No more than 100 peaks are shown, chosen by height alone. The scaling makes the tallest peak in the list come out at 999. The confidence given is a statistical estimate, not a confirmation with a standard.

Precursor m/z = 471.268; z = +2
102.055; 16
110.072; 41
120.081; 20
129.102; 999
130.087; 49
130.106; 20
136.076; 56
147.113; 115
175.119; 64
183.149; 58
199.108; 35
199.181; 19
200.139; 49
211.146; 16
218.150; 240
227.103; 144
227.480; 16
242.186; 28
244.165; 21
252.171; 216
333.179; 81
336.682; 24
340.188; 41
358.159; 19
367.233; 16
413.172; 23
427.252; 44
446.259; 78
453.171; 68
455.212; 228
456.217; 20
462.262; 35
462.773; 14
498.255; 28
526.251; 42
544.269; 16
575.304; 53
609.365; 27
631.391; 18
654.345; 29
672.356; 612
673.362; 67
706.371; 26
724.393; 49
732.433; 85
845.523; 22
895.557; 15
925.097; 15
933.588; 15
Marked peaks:
- 147.113: y1 +K
- 218.150: y2 +A
- 333.179: y3 +D
- 446.259: y4 +I
- 575.304: y5 +E
- 672.356: y6 +P
- 336.682: y6^2+
- 367.233: b3 +(fo)-IKP
- 609.365: b5 +EI
- 724.393: b6 +D
- 129.102: y1-H2O
- 130.087: y1-NH3
- 200.139: y2-H2O
- 654.345: y6-H2O
- 252.171: b2-H2O
- 706.371: b6-H2O
- 242.186: a2
- 462.262: precursor-H2O^2+
- 199.108: internal-PE-CO
- 227.103: internal-PE
- 340.188: internal-PEI
- 358.159: internal-EID
- 455.212: internal-PEID
- 526.251: internal-PEIDA
- 102.055: immonium E
- 130.106: y1-H2O isotope
- 456.217: internal-PEID isotope
- 673.362: y6 isotope
Assignment: (fo)-IKPEIDAK
Certainty: high, 90%
Runners-up: nothing close
Modified residues: formylation on the N-terminus | Formula: C42H72N10O14 | Calculated monoisotopic mass: 940.5229 Da | Cleavages seen: 6 of 7 | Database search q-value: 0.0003 | Taxon: Saccharomyces cerevisiae | Measured neutral mass: 940.521 Da | Order not fixed by the main ion series: I1-K2

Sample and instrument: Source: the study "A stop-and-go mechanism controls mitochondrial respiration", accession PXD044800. Sample: Saccharomyces cerevisiae. Mitochondria solubilised in digitonin for blue-native PAGE slices, or in Laemmli buffer for SDS-PAGE sections; in-gel tryptic digestion; nano-LC C18 reversed phase; Orbitrap Exploris 480, positive mode, data-dependent HCD MS/MS, label-free. Sample conditions: material: mitochondria. The peptides result from digestion with trypsin. Note that the instrument was Orbitrap Exploris 480.